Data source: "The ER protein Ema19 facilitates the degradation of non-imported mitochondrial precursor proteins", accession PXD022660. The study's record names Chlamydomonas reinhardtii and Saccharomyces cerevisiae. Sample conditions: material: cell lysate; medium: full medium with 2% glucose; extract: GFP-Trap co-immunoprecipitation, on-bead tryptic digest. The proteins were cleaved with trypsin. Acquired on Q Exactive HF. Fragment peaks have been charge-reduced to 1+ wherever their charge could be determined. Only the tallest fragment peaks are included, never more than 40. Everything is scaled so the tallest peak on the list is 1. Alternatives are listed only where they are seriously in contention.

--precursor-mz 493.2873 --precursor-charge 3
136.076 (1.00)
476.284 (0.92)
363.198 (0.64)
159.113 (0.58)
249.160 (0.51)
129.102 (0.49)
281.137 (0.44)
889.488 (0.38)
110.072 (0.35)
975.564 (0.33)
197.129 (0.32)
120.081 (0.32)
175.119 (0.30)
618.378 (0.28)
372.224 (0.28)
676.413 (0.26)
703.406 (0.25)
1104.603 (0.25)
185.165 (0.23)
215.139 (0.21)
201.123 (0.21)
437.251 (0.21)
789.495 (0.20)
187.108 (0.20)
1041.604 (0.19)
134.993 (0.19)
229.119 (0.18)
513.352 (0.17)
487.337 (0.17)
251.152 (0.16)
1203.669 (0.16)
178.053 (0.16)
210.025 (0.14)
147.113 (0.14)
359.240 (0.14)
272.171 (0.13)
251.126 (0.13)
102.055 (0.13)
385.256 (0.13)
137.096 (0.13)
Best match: SVIHPLQNLLTSR, probability 0.99
Modifications: none | Protein: tRNA (guanine-N(7)-)-methyltransferase non-catalytic subunit TRM82 (TRM82, Q03774) | Protein positions: 2-14 | Observed mass: 1476.840 Da
Peak labels: 110.072: imm H, 159.113: a2, 175.119: y1, 187.108: b2, 363.198: y3, 437.251: b4, 476.284: y4, 703.406: y6, 889.488: b8, 1041.604: y9